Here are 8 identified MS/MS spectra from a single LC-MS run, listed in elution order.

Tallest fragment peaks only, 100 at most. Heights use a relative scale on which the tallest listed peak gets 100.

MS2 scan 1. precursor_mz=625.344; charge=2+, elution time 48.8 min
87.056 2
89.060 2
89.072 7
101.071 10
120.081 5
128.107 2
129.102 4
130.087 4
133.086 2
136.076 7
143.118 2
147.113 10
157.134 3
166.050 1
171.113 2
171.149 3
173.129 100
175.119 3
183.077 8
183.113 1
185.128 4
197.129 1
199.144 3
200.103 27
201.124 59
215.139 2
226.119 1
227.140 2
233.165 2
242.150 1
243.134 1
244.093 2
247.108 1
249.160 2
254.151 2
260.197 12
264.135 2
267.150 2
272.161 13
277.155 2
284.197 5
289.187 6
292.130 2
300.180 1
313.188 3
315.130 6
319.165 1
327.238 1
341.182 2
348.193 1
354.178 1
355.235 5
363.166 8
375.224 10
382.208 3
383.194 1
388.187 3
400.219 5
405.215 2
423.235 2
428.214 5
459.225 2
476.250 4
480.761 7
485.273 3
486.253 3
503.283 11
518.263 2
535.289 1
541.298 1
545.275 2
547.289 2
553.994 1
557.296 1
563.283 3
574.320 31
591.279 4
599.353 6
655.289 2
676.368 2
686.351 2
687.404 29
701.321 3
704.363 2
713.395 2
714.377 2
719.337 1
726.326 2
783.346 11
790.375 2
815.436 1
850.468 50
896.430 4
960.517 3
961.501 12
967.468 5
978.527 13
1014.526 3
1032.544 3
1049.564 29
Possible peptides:
  SLAQYLAQDLK (prob. 99%)
Molecular formula: C56H92N14O18; Share of listed intensity explained: 78%; Measured neutral mass: 1248.673 Da
Marked peaks: 101.071 imm Q | 129.102 y1-H2O | 130.087 y1-NH3 | 136.076 imm Y | 147.113 y1 | 157.134 internal LA-CO | 173.129 a2 | 183.113 b2-H2O | 185.128 internal LA | 200.103 internal AQ | 201.124 b2 | 244.093 internal QD | 249.160 internal YL-CO | 254.151 b3-H2O | 260.197 y2 | 264.135 internal QY-CO | 272.161 b3 | 277.155 internal YL | 292.130 internal QY | 313.188 internal LAQ | 315.130 internal AQD | 348.193 internal YLA | 363.166 internal AQY | 375.224 y3 | 382.208 b4-H2O | 383.194 b4-NH3 | 400.219 b4 | 405.215 internal QYL | 428.214 internal LAQD | 476.250 internal LAQY | 480.761 y8-H2O^2 | 485.273 y4-H2O | 486.253 y4-NH3 | 503.283 y4 | 535.289 a5 | 545.275 b5-H2O | 557.296 y5-NH3 | 563.283 b5 | 574.320 y5 | 676.368 b6 | 687.404 y6 | 850.468 y7 | 960.517 y8-H2O | 961.501 y8-NH3 | 978.527 y8 | 1032.544 y9-NH3 | 1049.564 y9
Likely co-fragmented peptide: GIIAIGAYAMDR, 2+, precursor 625.83. Ions: 171.113 b2 | 175.119 y1 | 284.197 b3 | 355.235 b4 | 655.289 y5 | 726.326 y6 | 783.346 y7 | 896.430 y8 | 967.468 y9

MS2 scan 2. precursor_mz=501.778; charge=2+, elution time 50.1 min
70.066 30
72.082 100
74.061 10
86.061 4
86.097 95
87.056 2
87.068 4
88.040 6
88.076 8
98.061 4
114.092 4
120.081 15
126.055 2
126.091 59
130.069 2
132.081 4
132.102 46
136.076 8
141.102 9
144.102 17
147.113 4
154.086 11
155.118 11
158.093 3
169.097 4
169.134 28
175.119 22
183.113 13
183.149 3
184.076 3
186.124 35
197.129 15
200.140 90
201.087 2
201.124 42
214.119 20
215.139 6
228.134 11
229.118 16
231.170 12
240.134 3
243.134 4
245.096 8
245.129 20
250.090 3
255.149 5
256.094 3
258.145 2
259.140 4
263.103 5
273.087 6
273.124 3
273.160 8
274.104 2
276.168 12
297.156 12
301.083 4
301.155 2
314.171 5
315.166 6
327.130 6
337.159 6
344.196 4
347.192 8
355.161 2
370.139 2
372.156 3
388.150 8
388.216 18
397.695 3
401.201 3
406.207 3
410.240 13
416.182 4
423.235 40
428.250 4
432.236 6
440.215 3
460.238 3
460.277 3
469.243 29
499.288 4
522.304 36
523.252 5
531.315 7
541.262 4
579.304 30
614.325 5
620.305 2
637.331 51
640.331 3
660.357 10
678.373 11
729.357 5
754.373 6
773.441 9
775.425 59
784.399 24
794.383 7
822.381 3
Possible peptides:
  NVTIADGTVI (prob. 99%)
Molecular formula: C43H75N11O16; Share of listed intensity explained: 29%; Measured neutral mass: 1001.541 Da
Marked peaks: 72.082 imm V | 74.061 imm T | 86.097 imm L/I | 87.056 a1 | 88.040 imm D | 114.092 y1-H2O | 132.102 y1 | 186.124 a2 | 214.119 b2 | 231.170 y2 | 240.134 internal GTV-H2O | 256.094 internal DGT-H2O | 258.145 internal GTV | 274.104 internal DGT | 297.156 b3-H2O | 315.166 b3 | 401.201 internal TIAD | 410.240 b4-H2O | 428.250 b4 | 499.288 b5 | 754.373 b8-H2O

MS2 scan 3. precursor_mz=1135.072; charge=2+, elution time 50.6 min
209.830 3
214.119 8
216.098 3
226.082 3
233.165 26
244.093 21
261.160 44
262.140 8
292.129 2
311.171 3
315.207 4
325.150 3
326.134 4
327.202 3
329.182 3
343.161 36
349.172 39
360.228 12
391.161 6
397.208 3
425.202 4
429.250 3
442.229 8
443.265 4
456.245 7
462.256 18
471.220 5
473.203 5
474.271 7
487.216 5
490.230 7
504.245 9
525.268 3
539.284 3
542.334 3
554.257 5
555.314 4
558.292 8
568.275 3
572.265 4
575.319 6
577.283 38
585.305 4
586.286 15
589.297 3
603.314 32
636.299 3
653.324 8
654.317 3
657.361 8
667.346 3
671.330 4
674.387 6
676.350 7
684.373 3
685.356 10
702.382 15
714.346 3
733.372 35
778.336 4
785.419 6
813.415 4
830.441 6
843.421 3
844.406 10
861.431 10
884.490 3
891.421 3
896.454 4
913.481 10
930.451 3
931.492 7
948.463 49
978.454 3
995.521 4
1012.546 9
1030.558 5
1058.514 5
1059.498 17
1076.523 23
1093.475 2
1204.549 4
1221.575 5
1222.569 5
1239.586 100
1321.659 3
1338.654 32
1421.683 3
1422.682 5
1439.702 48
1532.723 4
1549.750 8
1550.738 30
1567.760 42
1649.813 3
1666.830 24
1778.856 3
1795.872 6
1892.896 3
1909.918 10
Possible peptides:
  FLVNEVQTVYQSQGVDISDK (prob. 99%)
Molecular formula: C100H157N25O35; Share of listed intensity explained: 85%; Measured neutral mass: 2268.129 Da
Marked peaks: 214.119 internal VN | 216.098 internal QS | 226.082 internal NE-H2O | 233.165 a2 | 244.093 internal NE | 261.160 b2 | 262.140 y2 | 292.129 internal YQ | 311.171 internal VQT-H2O | 325.150 internal VNE-H2O | 327.202 internal LVN | 329.182 internal VQT | 343.161 internal VNE | 349.172 y3 | 360.228 b3 | 442.229 internal VNEV | 456.245 internal LVNE | 462.256 y4 | 471.220 internal NEVQ | 474.271 b4 | 575.319 a5 | 577.283 y5 | 585.305 b5-H2O | 586.286 b5-NH3 | 603.314 b5 | 674.387 a6 | 676.350 y6 | 684.373 b6-H2O | 685.356 b6-NH3 | 702.382 b6 | 733.372 y7 | 813.415 b7-NH3 | 830.441 b7 | 843.421 y8-H2O | 844.406 y8-NH3 | 861.431 y8 | 913.481 b8-H2O | 930.451 y9-H2O | 931.492 b8 | 948.463 y9 | 1012.546 b9-H2O | 1030.558 b9 | 1058.514 y10-H2O | 1059.498 y10-NH3 | 1076.523 y10 | 1221.575 y11-H2O | 1222.569 y11-NH3 | 1239.586 y11 | 1338.654 y12 | 1421.683 y13-H2O | 1422.682 y13-NH3 | 1439.702 y13 | 1549.750 y14-H2O | 1550.738 y14-NH3 | 1567.760 y14 | 1649.813 y15-NH3 | 1666.830 y15 | 1778.856 y16-NH3 | 1795.872 y16 | 1892.896 y17-NH3 | 1909.918 y17

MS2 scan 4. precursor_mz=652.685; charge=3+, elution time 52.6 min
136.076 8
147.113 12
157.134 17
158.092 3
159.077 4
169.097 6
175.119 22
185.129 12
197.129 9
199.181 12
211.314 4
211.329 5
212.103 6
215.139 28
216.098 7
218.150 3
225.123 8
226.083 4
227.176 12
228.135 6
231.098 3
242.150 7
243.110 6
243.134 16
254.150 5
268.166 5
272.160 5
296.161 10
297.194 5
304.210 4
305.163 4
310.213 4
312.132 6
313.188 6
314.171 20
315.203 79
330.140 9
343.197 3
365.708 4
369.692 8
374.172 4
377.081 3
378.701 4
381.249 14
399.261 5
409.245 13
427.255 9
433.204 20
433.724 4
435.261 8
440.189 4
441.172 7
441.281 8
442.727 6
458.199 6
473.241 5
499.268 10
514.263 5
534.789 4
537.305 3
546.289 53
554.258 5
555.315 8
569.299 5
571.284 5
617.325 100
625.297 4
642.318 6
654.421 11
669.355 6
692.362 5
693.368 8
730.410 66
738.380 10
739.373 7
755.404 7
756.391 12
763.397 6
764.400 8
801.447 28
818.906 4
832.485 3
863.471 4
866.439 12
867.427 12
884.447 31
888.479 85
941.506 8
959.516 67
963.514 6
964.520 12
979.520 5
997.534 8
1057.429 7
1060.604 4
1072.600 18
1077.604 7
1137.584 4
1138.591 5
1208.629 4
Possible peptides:
  ELAIQNSQIASAIALEER (prob. 99%)
Molecular formula: C83H142N24O30; Share of listed intensity explained: 67%; Measured neutral mass: 1955.033 Da
Marked peaks: 157.134 internal LA-CO | 158.092 y1-NH3 | 159.077 internal AS | 175.119 y1 | 185.129 internal LA | 215.139 a2 | 216.098 internal SQ | 225.123 b2-H2O | 242.150 internal IQ | 243.110 internal QN | 243.134 b2 | 254.150 internal IAS-H2O | 272.160 internal IAS | 296.161 b3-H2O | 312.132 internal QNS-H2O | 313.188 internal AIQ | 314.171 b3 | 330.140 internal QNS | 343.197 internal IASA | 365.708 y6^2 | 399.261 a4 | 409.245 b4-H2O | 427.255 b4 | 433.204 y3 | 458.199 internal QNSQ | 537.305 b5-H2O | 546.289 y4 | 555.315 b5 | 617.325 y5 | 669.355 b6 | 692.362 y13-H2O^2 | 730.410 y6 | 738.380 b7-H2O | 756.391 b7 | 801.447 y7 | 866.439 b8-H2O | 867.427 b8-NH3 | 884.447 b8 | 888.479 y8 | 941.506 y9-H2O | 959.516 y9 | 979.520 b9-H2O | 997.534 b9 | 1072.600 y10 | 1137.584 b11-H2O | 1138.591 b11-H2O M+1 | 1208.629 b12-H2O

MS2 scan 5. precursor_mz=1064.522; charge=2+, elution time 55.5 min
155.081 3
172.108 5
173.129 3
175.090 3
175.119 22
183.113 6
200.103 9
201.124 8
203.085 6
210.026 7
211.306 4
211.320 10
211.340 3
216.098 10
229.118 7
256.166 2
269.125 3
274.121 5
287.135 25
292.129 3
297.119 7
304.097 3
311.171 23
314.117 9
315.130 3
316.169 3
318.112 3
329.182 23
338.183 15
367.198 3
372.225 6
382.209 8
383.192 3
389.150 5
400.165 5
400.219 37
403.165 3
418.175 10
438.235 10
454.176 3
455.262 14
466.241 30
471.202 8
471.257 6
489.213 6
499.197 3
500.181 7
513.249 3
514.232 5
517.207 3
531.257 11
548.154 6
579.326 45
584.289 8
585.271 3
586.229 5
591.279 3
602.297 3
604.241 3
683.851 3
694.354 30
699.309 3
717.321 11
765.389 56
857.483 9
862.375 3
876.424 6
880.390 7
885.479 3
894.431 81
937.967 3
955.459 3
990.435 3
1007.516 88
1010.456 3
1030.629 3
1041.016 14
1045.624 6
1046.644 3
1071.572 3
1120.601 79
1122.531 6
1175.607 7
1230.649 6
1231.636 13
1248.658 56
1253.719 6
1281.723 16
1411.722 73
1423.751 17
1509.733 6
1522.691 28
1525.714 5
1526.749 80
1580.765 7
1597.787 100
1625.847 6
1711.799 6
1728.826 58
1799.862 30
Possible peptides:
  LSQAMADYQLLEADIQYR (prob. 99%)
Molecular formula: C93H146N24O31S; Share of listed intensity explained: 81%; Measured neutral mass: 2127.029 Da
Marked peaks: 172.108 internal QA-CO | 173.129 a2 | 175.090 internal AM-CO | 175.119 y1 | 183.113 b2-H2O | 200.103 internal QA | 201.124 b2 | 203.085 internal AM | 216.098 internal SQ | 229.118 internal DI | 269.125 internal SQA-H2O | 274.121 internal AMA | 287.135 internal SQA | 292.129 internal YQ | 311.171 b3-H2O | 318.112 internal MAD | 329.182 b3 | 338.183 y2 | 372.225 a4 | 382.209 b4-H2O | 383.192 b4-NH3 | 389.150 internal AMAD | 400.219 b4 | 418.175 internal SQAM | 466.241 y3 | 513.249 b5-H2O | 514.232 b5-NH3 | 531.257 b5 | 579.326 y4 | 584.289 b6-H2O | 585.271 b6-NH3 | 602.297 b6 | 694.354 y5 | 699.309 b7-H2O | 717.321 b7 | 765.389 y6 | 862.375 b8-H2O | 876.424 y7-H2O | 880.390 b8 | 894.431 y7 | 955.459 y16-H2O^2 | 990.435 b9-H2O | 1007.516 y8 | 1120.601 y9 | 1230.649 y10-H2O | 1231.636 y10-NH3 | 1248.658 y10 | 1411.722 y11 | 1509.733 y12-NH3 | 1526.749 y12 | 1580.765 y13-NH3 | 1597.787 y13 | 1711.799 y14-NH3 | 1728.826 y14 | 1799.862 y15

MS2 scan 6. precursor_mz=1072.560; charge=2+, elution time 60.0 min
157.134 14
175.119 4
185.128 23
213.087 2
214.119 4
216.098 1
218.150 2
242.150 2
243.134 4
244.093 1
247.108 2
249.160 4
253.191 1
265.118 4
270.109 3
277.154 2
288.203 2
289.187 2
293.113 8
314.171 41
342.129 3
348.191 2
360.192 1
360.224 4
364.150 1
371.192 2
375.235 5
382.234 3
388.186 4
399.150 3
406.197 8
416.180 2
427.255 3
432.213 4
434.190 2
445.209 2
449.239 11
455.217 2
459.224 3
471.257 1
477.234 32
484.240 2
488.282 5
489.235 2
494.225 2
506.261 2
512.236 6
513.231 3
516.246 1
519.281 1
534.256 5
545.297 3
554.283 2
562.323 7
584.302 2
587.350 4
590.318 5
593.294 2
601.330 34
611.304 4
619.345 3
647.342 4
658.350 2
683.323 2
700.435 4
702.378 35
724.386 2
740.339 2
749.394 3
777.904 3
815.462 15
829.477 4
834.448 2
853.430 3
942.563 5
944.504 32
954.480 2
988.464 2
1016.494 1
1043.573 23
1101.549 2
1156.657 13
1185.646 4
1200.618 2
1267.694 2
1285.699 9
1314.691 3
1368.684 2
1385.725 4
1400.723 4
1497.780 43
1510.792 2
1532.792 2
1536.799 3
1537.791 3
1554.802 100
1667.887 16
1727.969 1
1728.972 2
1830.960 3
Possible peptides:
  ALEYIGPDELVEITPESIR (prob. 99%)
Molecular formula: C96H154N22O33; Share of listed intensity explained: 81%; Measured neutral mass: 2143.105 Da
Marked peaks: 157.134 a2 | 175.119 y1 | 185.128 b2 | 213.087 internal PD | 243.134 internal LE | 249.160 internal YI-CO | 265.118 internal EY-CO | 270.109 internal GPD | 277.154 internal YI | 288.203 y2 | 293.113 internal EY | 314.171 b3 | 342.129 internal PDE | 375.235 y3 | 388.186 internal LEY-H2O | 399.150 internal GPDE | 406.197 internal LEY | 449.239 a4 | 455.217 internal PDEL | 459.224 b4-H2O | 477.234 b4 | 519.281 internal LEYI | 554.283 internal PDELV | 562.323 a5 | 584.302 y5-NH3 | 590.318 b5 | 601.330 y5 | 619.345 a6 | 647.342 b6 | 683.323 internal PDELVE | 702.378 y6 | 749.394 y13^2 | 777.904 y14^2 | 815.462 y7 | 834.448 y15^2 | 944.504 y8 | 988.464 b9 | 1043.573 y9 | 1101.549 b10 | 1156.657 y10 | 1200.618 b11 | 1267.694 y11-H2O | 1285.699 y11 | 1400.723 y12 | 1497.780 y13 | 1536.799 y14-H2O | 1537.791 y14-H2O M+1 | 1554.802 y14 | 1667.887 y15 | 1830.960 y16

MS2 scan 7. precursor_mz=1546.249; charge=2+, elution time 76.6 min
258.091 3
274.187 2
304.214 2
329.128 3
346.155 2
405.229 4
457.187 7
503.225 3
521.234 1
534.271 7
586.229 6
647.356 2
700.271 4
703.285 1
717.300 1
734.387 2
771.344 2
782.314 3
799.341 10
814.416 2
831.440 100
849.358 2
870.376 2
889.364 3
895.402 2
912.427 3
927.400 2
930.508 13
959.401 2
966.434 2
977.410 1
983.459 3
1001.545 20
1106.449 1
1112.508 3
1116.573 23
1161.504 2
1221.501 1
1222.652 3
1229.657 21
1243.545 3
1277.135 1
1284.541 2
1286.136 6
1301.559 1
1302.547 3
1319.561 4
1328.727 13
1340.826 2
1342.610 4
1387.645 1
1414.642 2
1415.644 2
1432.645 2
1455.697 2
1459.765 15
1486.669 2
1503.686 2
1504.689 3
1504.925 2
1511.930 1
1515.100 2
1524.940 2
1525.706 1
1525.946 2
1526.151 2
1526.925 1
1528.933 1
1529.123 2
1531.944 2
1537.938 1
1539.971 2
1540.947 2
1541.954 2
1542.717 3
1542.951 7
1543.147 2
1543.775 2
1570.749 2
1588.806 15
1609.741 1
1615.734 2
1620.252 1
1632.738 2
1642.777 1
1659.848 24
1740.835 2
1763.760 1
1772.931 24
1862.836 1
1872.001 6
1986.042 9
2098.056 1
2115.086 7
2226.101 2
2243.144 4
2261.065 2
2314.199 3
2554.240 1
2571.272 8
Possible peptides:
  GTSFGAPC(cam)AQENVLAEMVIDAVPSIEMVR (prob. 99%)
Molecular formula: C132H215N35O44S3; Share of listed intensity explained: 78%; Measured neutral mass: 3090.483 Da
Marked peaks: 258.091 internal PC(cam) | 274.187 y2 | 329.128 internal APC(cam) | 405.229 y3 | 457.187 internal PC(cam)AQ | 503.225 b6-H2O | 521.234 b6 | 534.271 y4 | 586.229 internal PC(cam)AQE | 647.356 y5 | 700.271 internal PC(cam)AQEN | 734.387 y6 | 814.416 y7-NH3 | 831.440 y7 | 849.358 b9 | 930.508 y8 | 959.401 b10-H2O | 977.410 b10 | 1001.545 y9 | 1106.449 b11 | 1116.573 y10 | 1229.657 y11 | 1277.135 y23-H2O^2 | 1286.136 y23^2 | 1301.559 b13-H2O | 1302.547 b13-NH3 | 1319.561 b13 | 1328.727 y12 | 1414.642 b14-H2O | 1415.644 b14-H2O M+1 | 1432.645 b14 | 1459.765 y13 | 1486.669 b15-NH3 | 1503.686 b15 | 1504.689 b15 M+1 | 1588.806 y14 | 1632.738 b16 | 1659.848 y15 | 1763.760 b17 | 1772.931 y16 | 1862.836 b18 | 1872.001 y17 | 1986.042 y18 | 2098.056 y19-NH3 | 2115.086 y19 | 2226.101 y20-NH3 | 2243.144 y20 | 2261.065 b22 | 2314.199 y21 | 2554.240 y23-NH3 | 2571.272 y23

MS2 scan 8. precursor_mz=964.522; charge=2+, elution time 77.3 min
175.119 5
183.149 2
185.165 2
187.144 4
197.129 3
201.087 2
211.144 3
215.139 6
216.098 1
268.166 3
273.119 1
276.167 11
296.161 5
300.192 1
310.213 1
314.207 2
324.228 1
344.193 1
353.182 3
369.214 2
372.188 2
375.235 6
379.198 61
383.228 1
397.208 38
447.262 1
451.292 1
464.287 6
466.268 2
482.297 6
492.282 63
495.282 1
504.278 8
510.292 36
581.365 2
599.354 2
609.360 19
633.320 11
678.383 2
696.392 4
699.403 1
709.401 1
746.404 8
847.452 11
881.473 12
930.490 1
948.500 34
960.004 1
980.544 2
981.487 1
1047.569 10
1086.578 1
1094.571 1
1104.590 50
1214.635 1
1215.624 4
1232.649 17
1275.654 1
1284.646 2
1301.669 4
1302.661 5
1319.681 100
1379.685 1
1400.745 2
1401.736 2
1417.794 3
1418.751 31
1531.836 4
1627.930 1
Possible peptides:
  (pyro)-QAITLVSQGVTTLEEVTR (prob. 99%)
Molecular formula: C83H142N22O30; Share of listed intensity explained: 93%; Measured neutral mass: 1927.029 Da
Marked peaks: 175.119 y1 | 187.144 internal IT-CO | 197.129 internal IT-H2O | 215.139 internal IT | 216.098 internal SQ | 268.166 a3 | 273.119 internal SQG | 276.167 y2 | 296.161 b3 | 300.192 internal LVS | 314.207 internal TLV | 369.214 a4 | 372.188 internal VSQG | 375.235 y3 | 379.198 b4-H2O | 397.208 b4 | 482.297 a5 | 492.282 b5-H2O | 504.278 y4 | 510.292 b5 | 581.365 a6 | 609.360 b6 | 633.320 y5 | 678.383 b7-H2O | 696.392 b7 | 746.404 y6 | 847.452 y7 | 881.473 b9 | 930.490 y8-H2O | 948.500 y8 | 980.544 b10 | 1047.569 y9 | 1086.578 y10-H2O | 1104.590 y10 | 1214.635 y11-H2O | 1215.624 y11-NH3 | 1232.649 y11 | 1301.669 y12-H2O | 1302.661 y12-NH3 | 1319.681 y12 | 1400.745 y13-H2O | 1418.751 y13 | 1531.836 y14
Likely co-fragmented peptide: AEVPLPLILSVGLFESDK, 2+, precursor 964.04. Ions: 201.087 b2 | 981.487 y9 | 1094.571 y10 | 1417.794 y13 | 1627.930 y15

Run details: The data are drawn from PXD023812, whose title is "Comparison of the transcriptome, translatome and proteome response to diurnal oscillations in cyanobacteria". The sample was sourced from Synechocystis sp. PCC 6803 substr. GT-I. Experimental condition: strain: PCC 6803 substrain GT-I; material: cells; medium: BG-11; setting: turbidostat photobioreactor, artificial day-night light regime, 7% CO2. Protease for the digest: trypsin. The instrument in this experiment was Q Exactive HF; ions were fragmented by HCD.